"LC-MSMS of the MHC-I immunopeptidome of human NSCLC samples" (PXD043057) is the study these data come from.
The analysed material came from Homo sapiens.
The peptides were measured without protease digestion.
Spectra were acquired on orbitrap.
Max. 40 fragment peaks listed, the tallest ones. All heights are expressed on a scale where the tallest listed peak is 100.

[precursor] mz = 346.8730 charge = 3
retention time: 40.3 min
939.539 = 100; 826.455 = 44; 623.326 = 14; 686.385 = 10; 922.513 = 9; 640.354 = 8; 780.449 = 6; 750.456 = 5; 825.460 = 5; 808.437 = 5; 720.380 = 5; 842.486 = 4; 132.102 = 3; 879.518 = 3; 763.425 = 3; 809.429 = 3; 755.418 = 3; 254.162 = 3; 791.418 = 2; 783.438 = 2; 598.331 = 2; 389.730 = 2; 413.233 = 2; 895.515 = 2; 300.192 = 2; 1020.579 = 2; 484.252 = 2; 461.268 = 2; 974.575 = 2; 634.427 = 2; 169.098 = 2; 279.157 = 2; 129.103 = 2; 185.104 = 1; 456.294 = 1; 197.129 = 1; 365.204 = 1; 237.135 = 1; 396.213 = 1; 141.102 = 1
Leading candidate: VPRTERPAL
Certainty: 99%
Modified residues: none
Precursor mass error: -1.0 ppm
Share of listed intensity explained: 57%
Bonds covered: 6 of 8
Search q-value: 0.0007
Precursor neutral mass: 1037.597 Da
Assigned peaks: 939.54 = y8; 686.39 = y6; 922.51 = y8-17; 640.35 = internal PRTER; 825.46 = y7-17; 842.49 = y7; 132.10 = y1; 254.16 = internal PR; 413.23 = y7-17^2; 300.19 = y3; 484.25 = internal PRTE; 461.27 = y8-18^2; 169.10 = internal PA; 456.29 = y4; 197.13 = b2; 141.10 = internal PA-28